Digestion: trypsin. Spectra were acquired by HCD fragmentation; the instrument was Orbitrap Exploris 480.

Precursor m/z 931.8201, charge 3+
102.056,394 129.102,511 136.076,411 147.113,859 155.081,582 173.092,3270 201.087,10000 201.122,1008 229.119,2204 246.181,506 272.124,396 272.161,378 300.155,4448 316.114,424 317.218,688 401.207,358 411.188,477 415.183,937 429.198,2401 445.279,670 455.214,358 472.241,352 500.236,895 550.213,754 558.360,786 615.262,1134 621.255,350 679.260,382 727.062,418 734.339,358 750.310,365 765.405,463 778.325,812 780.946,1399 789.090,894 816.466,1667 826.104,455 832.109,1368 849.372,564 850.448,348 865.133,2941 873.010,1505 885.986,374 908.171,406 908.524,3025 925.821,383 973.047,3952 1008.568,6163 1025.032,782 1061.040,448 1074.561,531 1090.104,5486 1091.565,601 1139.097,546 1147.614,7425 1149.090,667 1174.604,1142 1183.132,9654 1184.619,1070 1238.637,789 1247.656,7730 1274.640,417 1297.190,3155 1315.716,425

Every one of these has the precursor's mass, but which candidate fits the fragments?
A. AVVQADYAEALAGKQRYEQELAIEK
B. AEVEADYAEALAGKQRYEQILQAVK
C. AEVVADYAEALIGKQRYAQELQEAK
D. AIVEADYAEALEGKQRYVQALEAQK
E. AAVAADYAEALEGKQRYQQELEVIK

Chosen: B (AEVEADYAEALAGKQRYEQILQAVK).

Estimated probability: 99%
Peaks accounted for: {"102.056": "immonium E", "129.102": "y1-H2O", "136.076": "immonium Y", "147.113": "y1", "173.092": "a2", "201.087": "b2", "201.122": "int(EV-CO)", "229.119": "int(EV)", "246.181": "y2", "272.124": "int(AEA)", "272.161": "a3", "300.155": "b3", "316.114": "int(EAD)", "317.218": "y3", "411.188": "b4-H2O", "415.183": "int(VEAD)", "429.198": "b4", "445.279": "y4", "472.241": "a5", "500.236": "b5", "558.360": "y5", "615.262": "b6", "778.325": "b7", "780.946": "y13 2+", "816.466": "y14 2+", "832.109": "y22 3+", "873.010": "y15 2+", "908.524": "y16 2+", "925.821": "p-H2O 3+", "973.047": "y17 2+", "1008.568": "y18 2+", "1090.104": "y19 2+", "1139.097": "y20-NH3 2+", "1147.614": "y20 2+", "1183.132": "y21 2+", "1238.637": "y22-H2O 2+", "1247.656": "y22 2+", "1274.640": "b23 2+", "1297.190": "y23 2+"}